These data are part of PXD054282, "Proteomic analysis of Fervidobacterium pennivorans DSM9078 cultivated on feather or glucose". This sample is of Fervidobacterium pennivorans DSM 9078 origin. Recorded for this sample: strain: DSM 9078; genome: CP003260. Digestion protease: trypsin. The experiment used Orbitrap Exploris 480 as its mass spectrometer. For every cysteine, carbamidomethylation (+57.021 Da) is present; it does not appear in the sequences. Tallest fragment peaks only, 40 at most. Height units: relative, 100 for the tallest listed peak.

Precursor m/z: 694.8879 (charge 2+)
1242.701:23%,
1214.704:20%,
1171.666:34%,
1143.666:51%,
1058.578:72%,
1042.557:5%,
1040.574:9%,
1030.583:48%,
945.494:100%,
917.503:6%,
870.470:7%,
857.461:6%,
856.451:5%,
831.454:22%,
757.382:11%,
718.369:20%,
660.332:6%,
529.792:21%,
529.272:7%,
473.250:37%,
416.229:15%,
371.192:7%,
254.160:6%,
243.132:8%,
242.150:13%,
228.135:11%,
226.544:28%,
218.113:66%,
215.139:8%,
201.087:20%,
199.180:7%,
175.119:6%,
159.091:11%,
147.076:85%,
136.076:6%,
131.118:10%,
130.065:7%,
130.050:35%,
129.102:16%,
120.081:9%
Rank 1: RPYGPFLNIIAQ 0.99
PTMs: none | Monoisotopic mass: 1387.7612 Da | Precursor mass error: +0.0 ppm | Explained intensity: 81% | Backbone bonds with an ion: 7 of 11 | Protein match: ABC-type dipeptide transport system, periplasmic component (Ferpe_0761, H9UBI5) | Location: 197-208 | Organism: Fervidobacterium pennivorans | Termini: one end was not made by the enzyme | Order not shown by the fragments: R1-P2, Y3-F6
Fragment annotation:
mz,ion
147.076,y1
218.113,y2
254.160,b2
718.369,b6
831.454,b7
416.229,b7^2
945.494,b8
473.250,b8^2
1058.578,b9
529.792,b9^2
1171.666,b10
1242.701,b11
130.050,y1-NH3
201.087,y2-NH3
1040.574,b9-H2O
917.503,a8
1030.583,a9
1143.666,a10
1214.704,a11
228.135,int. LN
120.081,imm(F)
136.076,imm(Y)